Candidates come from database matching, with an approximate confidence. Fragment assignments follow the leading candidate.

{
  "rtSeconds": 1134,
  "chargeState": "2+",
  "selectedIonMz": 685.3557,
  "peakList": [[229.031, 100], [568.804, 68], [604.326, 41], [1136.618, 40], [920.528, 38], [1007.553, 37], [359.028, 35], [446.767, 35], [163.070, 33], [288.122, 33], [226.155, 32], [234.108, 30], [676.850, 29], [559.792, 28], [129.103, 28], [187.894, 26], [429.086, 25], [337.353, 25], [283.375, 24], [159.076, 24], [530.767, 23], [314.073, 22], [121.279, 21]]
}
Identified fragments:
- y2, 163.070
- y3, 234.108
- b2, 226.155
- b8, 920.528
- b9, 1007.553
- b10^2, 568.804
- b11^2, 604.326
- b10-18^2, 559.792
- precursor-17^2, 676.850
- internal AS, 159.076
Proposed peptide: KPKPNQNLSEASG, 90%
Modifications: none
Elemental formula: C57H96N18O21
Calculated monoisotopic mass: 1368.6997 Da
Share of listed intensity explained: 45%
From protein: Synaptopodin (SYNPO, Q8N3V7)
Protein positions: 710-722
Taxon: Homo sapiens
Neutral mass: 1368.697 Da

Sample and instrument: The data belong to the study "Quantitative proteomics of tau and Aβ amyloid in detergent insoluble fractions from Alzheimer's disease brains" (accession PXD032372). The biological source of the sample is Homo sapiens. Sample conditions: material: frontal cortex; clinical group: Alzheimer's disease. Protease: Lys-N. Instrument: Orbitrap Eclipse; fragmentation: HCD.